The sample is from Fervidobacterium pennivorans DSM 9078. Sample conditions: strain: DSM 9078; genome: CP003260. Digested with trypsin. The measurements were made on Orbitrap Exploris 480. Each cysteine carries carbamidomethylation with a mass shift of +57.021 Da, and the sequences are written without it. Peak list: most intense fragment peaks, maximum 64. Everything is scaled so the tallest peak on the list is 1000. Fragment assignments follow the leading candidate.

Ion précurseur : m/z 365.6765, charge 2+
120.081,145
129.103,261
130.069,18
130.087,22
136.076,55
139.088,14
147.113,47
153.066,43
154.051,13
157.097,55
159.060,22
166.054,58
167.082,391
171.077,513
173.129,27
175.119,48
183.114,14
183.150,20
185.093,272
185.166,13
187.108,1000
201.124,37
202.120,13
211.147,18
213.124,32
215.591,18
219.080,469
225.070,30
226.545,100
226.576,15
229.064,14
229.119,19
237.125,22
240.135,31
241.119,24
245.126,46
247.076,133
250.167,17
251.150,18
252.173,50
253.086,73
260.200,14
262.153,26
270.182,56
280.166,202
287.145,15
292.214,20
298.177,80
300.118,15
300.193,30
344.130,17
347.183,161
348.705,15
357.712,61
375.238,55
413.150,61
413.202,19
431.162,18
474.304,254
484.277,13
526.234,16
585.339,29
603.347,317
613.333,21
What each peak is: 187.11: y2 +PA | 300.19: y3 +I | 484.28: y5 +PS | 247.08: b2 +DM | 344.13: b3 +P | 431.16: b4 +S | 229.06: b2-H2O | 413.15: b4-H2O | 526.23: b5-H2O | 219.08: a2 | 280.17: internal PSI-H2O | 298.18: internal PSI
Top candidate: DMPSIPA, probability 90%
PTMs: none
Formula: C31H51N7O11S
Share of listed intensity explained: 36%
Backbone bonds with an ion: 4 of 6
Protein: ABC-type dipeptide transport system, periplasmic component (Ferpe_0409, H9UAK6)
Location: 519-525
Neutral mass: 729.338 Da
Termini: one end was not made by the enzyme